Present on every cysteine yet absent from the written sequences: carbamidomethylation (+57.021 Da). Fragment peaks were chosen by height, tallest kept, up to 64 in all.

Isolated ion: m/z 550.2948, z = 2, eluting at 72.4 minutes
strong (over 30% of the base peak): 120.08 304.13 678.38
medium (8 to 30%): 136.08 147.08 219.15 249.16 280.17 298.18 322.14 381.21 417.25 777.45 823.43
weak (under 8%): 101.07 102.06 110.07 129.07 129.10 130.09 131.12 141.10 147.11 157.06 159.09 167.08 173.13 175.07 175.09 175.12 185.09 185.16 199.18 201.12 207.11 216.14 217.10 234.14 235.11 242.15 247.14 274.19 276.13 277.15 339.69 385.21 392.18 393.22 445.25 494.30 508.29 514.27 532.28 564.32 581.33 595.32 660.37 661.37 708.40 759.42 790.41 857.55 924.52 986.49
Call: SSFVPSLFSK selected as M+1
Conf.: 0.90
Elemental formula: C52H79N11O15 | Explained intensity: 74% | Measured neutral mass: 1098.575 Da (M+1 peak) | Order not shown by the fragments: none
Assignments: 120.08 immonium F, 129.10 y1-H2O, 130.09 y1-NH3, 147.08 a2, 147.11 y1, 157.06 b2-H2O, 167.08 int(PS-H2O), 173.13 int(SL-CO), 175.07 b2, 185.09 int(PS), 201.12 int(SL), 207.11 int(SF-CO), 216.14 y2-H2O, 217.10 int(SF-H2O), 219.15 int(FV-CO), 234.14 y2, 235.11 int(SF), 247.14 int(FV), 280.17 int(PSL-H2O), 298.18 int(PSL), 304.13 b3-H2O, 322.14 b3, 339.69 y6++, 381.21 y3, 445.25 int(PSLF), 494.30 y4, 532.28 int(PSLFS), 581.33 y5, 660.37 y6-H2O, 661.37 y6-H2O 13C, 678.38 y6, 777.45 y7, 924.52 y8

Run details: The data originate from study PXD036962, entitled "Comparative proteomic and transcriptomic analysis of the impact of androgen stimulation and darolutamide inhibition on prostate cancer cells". Sample organism: Homo sapiens. Sample details: strain: VCaP; material: prostate cancer cell line. The proteins were cleaved with trypsin. Peptides were fragmented with HCD and the spectra were recorded on Q Exactive Plus.